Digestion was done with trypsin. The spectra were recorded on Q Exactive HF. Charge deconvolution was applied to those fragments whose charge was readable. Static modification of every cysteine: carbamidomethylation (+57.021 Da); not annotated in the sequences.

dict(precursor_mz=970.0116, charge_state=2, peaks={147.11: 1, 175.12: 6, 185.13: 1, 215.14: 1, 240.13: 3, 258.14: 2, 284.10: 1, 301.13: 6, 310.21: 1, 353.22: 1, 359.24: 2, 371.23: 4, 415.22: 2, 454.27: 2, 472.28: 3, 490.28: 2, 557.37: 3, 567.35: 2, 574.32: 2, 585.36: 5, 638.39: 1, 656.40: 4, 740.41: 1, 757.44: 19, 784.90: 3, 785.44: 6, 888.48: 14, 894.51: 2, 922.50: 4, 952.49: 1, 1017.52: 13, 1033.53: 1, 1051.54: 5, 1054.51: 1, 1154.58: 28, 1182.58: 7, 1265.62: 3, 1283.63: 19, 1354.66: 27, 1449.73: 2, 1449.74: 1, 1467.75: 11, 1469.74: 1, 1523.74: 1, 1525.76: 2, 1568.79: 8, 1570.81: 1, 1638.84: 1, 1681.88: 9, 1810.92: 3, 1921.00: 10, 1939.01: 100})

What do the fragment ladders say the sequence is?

For the precursor at m/z 970.0116 in charge state 2+, the neutral mass is 1938.009 Da.

y ladder (C-terminus first), start = water + proton (19.018):
y1 175.12: +156.10 = R
y3 359.24: +184.12 = a gap, perhaps A + L/I
y4 490.28: +131.04 = M
y(n) 757.44: +267.16 = a gap, not read here
y(n) 888.48: +131.04 = M
y(n) 1017.52: +129.04 = E
y(n) 1154.58: +137.06 = H
y(n) 1283.63: +129.05 = E
y(n) 1354.66: +71.03 = A
y(n) 1467.75: +113.09 = L/I
y(n) 1568.79: +101.04 = T
y(n) 1681.88: +113.09 = L/I
y(n) 1810.92: +129.04 = E
Last y ion to MH+: 128.10 = K

b ions read from the N-terminal end; the starting point is a proton (1.007):
b2 258.14: +257.13 = a gap, perhaps A + W, or E + K, or R + T
b3 371.23: +113.09 = L/I
b4 472.28: +101.05 = T
b5 585.36: +113.08 = L/I
b6 656.40: +71.04 = A
b7 785.44: +129.04 = E
b8 922.50: +137.06 = H
b9 1051.54: +129.04 = E
b10 1182.58: +131.04 = M
b(n) 1449.74: +267.16 = a gap, not read here

These steps get as far as KELTLAEHEM[267.16]M[184.12]R, leaving the gaps open. Mass does not tell L from I, so L stands for either.

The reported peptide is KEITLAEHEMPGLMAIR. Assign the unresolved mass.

267.16 = PGL (calculated 267.158)
184.12 = AI (calculated 184.121)
Total: 1938.007 Da calculated, 1938.009 Da from the precursor.

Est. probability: 0.99
Fragment matches:
p	1939.01
y10	1154.58
y12	1354.66
y11	1283.63
y7	757.44
y8	888.48
y9	1017.52
y13	1467.75
y15	1681.88
y14	1568.79
b10	1182.58
y1	175.12
b7	785.44
b9	1051.54
b5	585.36
b8	922.50
b6	656.40
b3	371.23
y16	1810.92
y11-H2O	1265.62
y14^2	784.90
b4	472.28
b2-H2O	240.13
a5	557.37
int TLAE	415.22
b5-H2O	567.35
b2	258.14
b4-H2O	454.27
y13-H2O	1449.73
a8	894.51
y3	359.24
y4	490.28
b3-H2O	353.22
y7-NH3	740.41
b13	1449.74
b6-H2O	638.39
int IT	215.14
b9-H2O	1033.53
int LA	185.13